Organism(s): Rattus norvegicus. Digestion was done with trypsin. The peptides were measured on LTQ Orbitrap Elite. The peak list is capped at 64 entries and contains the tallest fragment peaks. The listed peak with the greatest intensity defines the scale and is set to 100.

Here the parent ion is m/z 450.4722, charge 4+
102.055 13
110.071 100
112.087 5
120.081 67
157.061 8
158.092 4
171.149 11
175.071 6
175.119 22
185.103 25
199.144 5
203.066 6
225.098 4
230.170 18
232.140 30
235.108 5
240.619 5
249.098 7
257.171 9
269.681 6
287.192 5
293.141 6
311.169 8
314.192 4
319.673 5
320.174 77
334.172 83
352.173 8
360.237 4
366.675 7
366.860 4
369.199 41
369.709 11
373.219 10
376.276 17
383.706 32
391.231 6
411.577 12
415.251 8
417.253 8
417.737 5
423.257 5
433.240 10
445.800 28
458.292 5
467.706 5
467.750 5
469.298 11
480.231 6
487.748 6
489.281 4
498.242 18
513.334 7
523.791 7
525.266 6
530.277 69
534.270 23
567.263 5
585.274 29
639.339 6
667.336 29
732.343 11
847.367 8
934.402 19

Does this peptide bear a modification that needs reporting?
Yes. To report: a TMT 6/10/11-plex tag on the N-terminus.

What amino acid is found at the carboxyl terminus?
R = arginine.

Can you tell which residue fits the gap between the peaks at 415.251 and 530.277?
Observed 115.026, residue mass 115.027, matched to aspartate (D).

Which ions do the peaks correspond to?
imm. E: 102.055
imm. H: 110.071
imm. R-NH3: 112.087
imm. F: 120.081
y1-NH3: 158.092
int. VV-CO: 171.149
int. SD-CO: 175.071
y1: 175.119
y3²⁺: 185.103
int. VV: 199.144
int. SD: 203.066
intact tag: 230.170
y2: 232.140
int. FS: 235.108
y4-H2O²⁺: 240.619
b1: 287.192
y5²⁺: 293.141
b4²⁺: 334.172
y3-NH3: 352.173
y6²⁺: 366.675
y3: 369.199
b5²⁺: 383.706
b2: 415.251
b6²⁺: 433.240
y8²⁺: 467.706
b7-H2O²⁺: 467.750
y4-H2O: 480.231
y4: 498.242
b8-H2O²⁺: 525.266
b3: 530.277
b8²⁺: 534.270
y5-H2O: 567.263
y5: 585.274
a4: 639.339
b4: 667.336
y6: 732.343
y7: 847.367
y8: 934.402

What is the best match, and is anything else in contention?
1. [TMT6plex]-GQDHVVSDFSEHGR - firm, 99%

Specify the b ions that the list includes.
b1, b2, b3, b4, b5, b6 and b8.

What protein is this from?
Delta-1-pyrroline-5-carboxylate synthase (Aldh18a1, A0A8I6AAN3), residues 766 to 779.

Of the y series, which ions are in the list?
y1, y2, y3, y4, y5, y6, y7 and y8.

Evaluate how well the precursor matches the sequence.
The theoretical value, m/z 450.4722, yields a relative error of 0.0 ppm.